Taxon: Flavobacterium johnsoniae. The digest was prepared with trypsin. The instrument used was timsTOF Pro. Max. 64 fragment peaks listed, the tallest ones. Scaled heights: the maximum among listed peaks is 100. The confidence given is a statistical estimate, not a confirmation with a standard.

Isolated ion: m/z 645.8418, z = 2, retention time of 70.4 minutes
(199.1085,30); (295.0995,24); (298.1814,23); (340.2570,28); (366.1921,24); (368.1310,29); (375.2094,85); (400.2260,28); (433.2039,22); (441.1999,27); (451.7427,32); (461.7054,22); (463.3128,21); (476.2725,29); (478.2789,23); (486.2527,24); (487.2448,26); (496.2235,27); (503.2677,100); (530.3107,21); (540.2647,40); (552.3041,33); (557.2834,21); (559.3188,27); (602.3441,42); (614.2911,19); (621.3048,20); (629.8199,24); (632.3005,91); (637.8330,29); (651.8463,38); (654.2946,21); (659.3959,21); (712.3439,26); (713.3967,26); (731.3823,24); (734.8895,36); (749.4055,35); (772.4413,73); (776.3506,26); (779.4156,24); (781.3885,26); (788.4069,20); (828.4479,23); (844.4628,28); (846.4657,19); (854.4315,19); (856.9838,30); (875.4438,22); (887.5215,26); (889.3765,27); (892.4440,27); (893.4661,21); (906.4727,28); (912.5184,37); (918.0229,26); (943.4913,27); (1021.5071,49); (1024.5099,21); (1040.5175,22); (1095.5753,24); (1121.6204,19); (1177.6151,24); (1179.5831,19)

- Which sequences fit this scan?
  LGVEFLEQPMK
Reliability: 0.99

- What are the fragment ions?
  y3 (375.21) | y4 (503.27) | y5-H2O (614.29) | y5 (632.30) | b7 (788.41) | y7-NH3 (875.44) | y7 (892.44) | y8 (1021.51) | y10 (1177.62)

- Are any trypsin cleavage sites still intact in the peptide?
  None.

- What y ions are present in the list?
  y3, y4, y5, y7, y8 and y10.

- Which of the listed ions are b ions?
  b7.